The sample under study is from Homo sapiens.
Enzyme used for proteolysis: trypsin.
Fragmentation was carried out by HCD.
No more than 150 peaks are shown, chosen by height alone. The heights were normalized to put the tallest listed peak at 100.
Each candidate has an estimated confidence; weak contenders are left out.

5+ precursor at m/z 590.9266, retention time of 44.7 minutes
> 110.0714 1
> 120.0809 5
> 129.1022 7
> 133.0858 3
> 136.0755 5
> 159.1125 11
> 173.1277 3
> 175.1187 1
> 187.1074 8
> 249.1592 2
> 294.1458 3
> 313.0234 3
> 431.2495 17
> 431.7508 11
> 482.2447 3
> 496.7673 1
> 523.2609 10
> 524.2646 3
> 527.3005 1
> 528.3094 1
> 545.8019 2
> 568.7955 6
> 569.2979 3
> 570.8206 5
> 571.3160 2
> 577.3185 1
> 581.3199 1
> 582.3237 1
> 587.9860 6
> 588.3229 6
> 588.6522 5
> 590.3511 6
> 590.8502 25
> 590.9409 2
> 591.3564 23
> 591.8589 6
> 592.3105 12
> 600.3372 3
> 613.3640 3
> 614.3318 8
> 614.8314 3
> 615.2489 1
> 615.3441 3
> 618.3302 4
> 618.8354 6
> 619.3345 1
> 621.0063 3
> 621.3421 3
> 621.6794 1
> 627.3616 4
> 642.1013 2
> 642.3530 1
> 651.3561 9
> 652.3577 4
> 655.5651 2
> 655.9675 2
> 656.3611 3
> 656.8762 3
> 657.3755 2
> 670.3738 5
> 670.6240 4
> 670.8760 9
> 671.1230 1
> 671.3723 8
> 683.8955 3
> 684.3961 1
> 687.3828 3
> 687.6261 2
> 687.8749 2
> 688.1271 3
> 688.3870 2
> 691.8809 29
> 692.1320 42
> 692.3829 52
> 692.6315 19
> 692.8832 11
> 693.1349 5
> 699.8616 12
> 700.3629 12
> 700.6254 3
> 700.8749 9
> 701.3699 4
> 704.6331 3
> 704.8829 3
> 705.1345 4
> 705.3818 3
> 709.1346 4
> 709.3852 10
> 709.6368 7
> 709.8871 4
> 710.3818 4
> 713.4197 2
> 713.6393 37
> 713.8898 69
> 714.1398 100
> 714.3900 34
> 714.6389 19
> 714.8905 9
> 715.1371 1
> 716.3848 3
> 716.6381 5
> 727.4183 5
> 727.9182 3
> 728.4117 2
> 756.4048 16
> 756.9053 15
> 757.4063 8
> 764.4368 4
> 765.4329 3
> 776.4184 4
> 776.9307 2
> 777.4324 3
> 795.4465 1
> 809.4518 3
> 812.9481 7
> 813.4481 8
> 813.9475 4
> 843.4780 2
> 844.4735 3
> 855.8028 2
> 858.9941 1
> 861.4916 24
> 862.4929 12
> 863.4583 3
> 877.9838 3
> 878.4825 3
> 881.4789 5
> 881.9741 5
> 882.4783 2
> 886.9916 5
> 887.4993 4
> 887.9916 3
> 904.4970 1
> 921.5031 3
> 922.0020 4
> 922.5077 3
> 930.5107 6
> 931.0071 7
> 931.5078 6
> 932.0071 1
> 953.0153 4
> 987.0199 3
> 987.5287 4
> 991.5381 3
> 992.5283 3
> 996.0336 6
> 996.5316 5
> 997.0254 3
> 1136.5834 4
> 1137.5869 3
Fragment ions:
175.1187 y1
523.2609 y4
651.3561 y5
764.4368 y6
861.4916 y7
431.2495 y7++
992.5283 y8
496.7673 y8++
1136.5834 y10
568.7955 y10++
618.3302 y11++
699.8616 y12++
756.4048 y13++
812.9481 y14++
881.4789 y15++
587.9860 y15+++
931.0071 y16++
621.0063 y16+++
687.3828 y18+++
187.1074 b2
545.8019 b10++
843.4780 y7-H2O
922.0020 y16-H2O++
159.1125 a2
110.0714 immonium H
120.0809 immonium F
136.0755 immonium Y
431.7508 y7++ 13C
524.2646 y4 13C
569.2979 y10++ 13C
588.3229 y15+++ 13C
588.6522 y15+++ 13C2
618.8354 y11++ 13C
619.3345 y11++ 13C2
621.3421 y16+++ 13C
621.6794 y16+++ 13C2
652.3577 y5 13C
700.3629 y12++ 13C
756.9053 y13++ 13C
757.4063 y13++ 13C2
813.4481 y14++ 13C
813.9475 y14++ 13C2
862.4929 y7 13C
881.9741 y15++ 13C
882.4783 y15++ 13C2
922.5077 y16-H2O++ 13C
931.5078 y16++ 13C
932.0071 y16++ 13C2
1137.5869 y10 13C
Peptide call: VSSINSRFAKVHILYVGSMPLKNSFR - almost certain
Modifications: none; Chemical formula: C134H216N38O35S; Calculated mass: 2949.6011 Da; Precursor mass error: -1.5 ppm; Bond coverage: 15 of 25; From protein: Exosome complex component CSL4 (EXOSC1, Q9Y3B2); Protein positions: 75-100; Neutral mass: 2949.597 Da